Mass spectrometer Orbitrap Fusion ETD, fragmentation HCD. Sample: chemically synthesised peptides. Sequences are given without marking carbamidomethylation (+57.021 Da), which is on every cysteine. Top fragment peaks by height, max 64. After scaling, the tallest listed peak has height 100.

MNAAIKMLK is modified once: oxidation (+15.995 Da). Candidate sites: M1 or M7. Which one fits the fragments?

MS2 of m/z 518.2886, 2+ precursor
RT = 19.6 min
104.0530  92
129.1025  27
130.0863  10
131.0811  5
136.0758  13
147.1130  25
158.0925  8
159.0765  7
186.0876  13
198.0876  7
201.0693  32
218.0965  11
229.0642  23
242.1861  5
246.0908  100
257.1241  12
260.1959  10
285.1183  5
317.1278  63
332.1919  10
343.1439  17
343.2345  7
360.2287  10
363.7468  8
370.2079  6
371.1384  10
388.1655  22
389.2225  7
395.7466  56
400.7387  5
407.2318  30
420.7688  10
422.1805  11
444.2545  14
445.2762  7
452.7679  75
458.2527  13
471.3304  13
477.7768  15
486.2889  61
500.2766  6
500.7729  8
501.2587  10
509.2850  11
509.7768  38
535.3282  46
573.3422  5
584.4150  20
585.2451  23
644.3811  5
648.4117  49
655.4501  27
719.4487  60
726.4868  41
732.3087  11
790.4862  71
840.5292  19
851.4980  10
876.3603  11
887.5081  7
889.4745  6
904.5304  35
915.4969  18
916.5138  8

b2 at 246.0908, y8^2 at 452.7679 and y7 at 790.4862 can be explained by M7 but not by M1. M7 bears the modification, and the peptide is MNAAIKM(ox)LK.

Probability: 99%
Marked peaks:
ion	m/z
M immonium	104.0530
y1-18	129.1025
y1-17	130.0863
y1	147.1130
NA-28 internal	158.0925
NA internal	186.0876
a2	218.0965
b2-17	229.0642
y2-18	242.1861
b2	246.0908
NAA internal	257.1241
y2	260.1959
b3	317.1278
y3-64	343.2345
y6^2	360.2287
y7-64^2	363.7468
NAAI internal	370.2079
b4-17	371.1384
b4	388.1655
y3-18	389.2225
y7^2	395.7466
y3	407.2318
y8-64^2	420.7688
y8-17^2	444.2545
y8^2	452.7679
y4-64	471.3304
precursor-64^2	486.2889
precursor-18^2	509.2850
precursor-17^2	509.7768
y4	535.3282
y5-64	584.4150
y5	648.4117
y6-64	655.4501
y6	719.4487
y7-64	726.4868
y7	790.4862
y8-64	840.5292
y8-17	887.5081
y8	904.5304
Probable second peptide in the scan: ASGSFYSCR, 2+, precursor 517.72. Ions: b2 159.0765, y3 422.1805, y4 585.2451, y5 732.3087, y7 876.3603